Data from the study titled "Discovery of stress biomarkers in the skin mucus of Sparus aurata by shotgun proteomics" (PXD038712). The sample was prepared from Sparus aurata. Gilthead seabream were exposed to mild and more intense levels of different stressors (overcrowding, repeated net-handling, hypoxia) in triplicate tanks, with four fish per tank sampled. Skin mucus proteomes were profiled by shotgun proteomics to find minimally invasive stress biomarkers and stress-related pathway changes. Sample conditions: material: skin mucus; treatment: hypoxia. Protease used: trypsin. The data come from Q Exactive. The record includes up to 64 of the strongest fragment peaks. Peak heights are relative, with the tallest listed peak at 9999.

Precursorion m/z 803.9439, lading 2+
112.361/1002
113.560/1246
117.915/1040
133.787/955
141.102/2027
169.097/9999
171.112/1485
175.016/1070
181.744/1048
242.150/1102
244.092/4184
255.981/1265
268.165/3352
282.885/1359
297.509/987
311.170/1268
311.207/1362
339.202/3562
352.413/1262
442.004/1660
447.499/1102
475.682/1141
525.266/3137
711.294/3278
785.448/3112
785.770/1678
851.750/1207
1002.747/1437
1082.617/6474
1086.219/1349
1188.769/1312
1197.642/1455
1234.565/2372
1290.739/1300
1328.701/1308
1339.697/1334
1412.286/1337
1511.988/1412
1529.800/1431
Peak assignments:
  1339.697 y(11)+
  171.112 b(2)+
  268.165 b(3)+
  339.202 b(4)+
  311.207 a(4)+
Top hit: AVPANLISQLFFMR (about even, 60%)
Observed mass: 1605.873 Da